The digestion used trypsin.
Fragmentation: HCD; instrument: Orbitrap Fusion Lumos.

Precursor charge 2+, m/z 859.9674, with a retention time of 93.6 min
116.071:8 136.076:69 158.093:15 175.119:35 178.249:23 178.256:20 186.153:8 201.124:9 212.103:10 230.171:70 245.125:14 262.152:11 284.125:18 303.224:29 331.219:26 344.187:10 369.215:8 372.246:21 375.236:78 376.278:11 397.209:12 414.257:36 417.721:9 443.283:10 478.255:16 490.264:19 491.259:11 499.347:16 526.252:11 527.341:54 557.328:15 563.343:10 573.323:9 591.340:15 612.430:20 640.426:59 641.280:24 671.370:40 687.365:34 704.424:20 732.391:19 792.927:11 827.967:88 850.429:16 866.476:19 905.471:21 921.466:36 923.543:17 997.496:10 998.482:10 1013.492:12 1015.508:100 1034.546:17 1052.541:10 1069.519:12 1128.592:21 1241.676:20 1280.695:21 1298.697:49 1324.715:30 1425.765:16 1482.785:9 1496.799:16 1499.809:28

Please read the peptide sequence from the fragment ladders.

The precursor ion at m/z 859.9674 carries charge 2+, so its neutral mass is 1717.920 Da.

y ladder, read from the C-terminal end, beginning with water plus a proton (19.018):
y1 175.119: +156.101 = R
y2 262.152: +87.033 = S
y3 375.236: +113.084 = L/I
y4 490.264: +115.028 = D
y6 732.391: +242.127 = possibly E + L/I
y(n) 1015.508: +283.117 = possibly P + W
y(n) 1128.592: +113.084 = L/I
y(n) 1241.676: +113.084 = L/I
Last y -> MH+ (whole peptide): 477.25 = possibly M(+15.99) + T, after taking off the terminal +229.16

b ladder, read from the N-terminal end, beginning with a proton (1.007):
b1 331.219: +330.212 = T with the terminal +229.16
b2 478.255: +147.036 = M(+15.99)
b3 591.340: +113.085 = L/I
b4 704.424: +113.084 = L/I

Combined: [+229.1629]-TM[+15.9949]LL(283.117 Da)(242.127 Da)DLSR. These steps give only the mass of each gap. Leu and Ile weigh the same, so both are written L.

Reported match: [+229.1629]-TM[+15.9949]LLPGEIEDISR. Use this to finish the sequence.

Gap 283.117 -> PGE (283.117)
Gap 242.127 -> IE (242.127)
Peptide mass: 1717.912 Da (calculated).

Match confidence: high
Interpreted peaks: 175.119 = y1 | 262.152 = y2 | 375.236 = y3 | 490.264 = y4 | 732.391 = y6 | 1015.508 = y9 | 1128.592 = y10 | 1241.676 = y11 | 331.219 = b1 | 478.255 = b2 | 591.340 = b3 | 704.424 = b4 | 158.093 = y1-NH3 | 245.125 = y2-NH3 | 997.496 = y9-H2O | 998.482 = y9-NH3 | 1324.715 = y12-CH4SO | 414.257 = b2-CH4SO | 527.341 = b3-CH4SO | 573.323 = b3-H2O | 640.426 = b4-CH4SO | 923.543 = b7-CH4SO | 1280.695 = b10-CH4SO | 303.224 = a1 | 563.343 = a3 | 827.967 = parent-CH4SO++ | 284.125 = internal PGE | 397.209 = internal LPGE | 526.252 = internal PGEIE | 641.280 = internal PGEIED | 230.171 = cleaved tag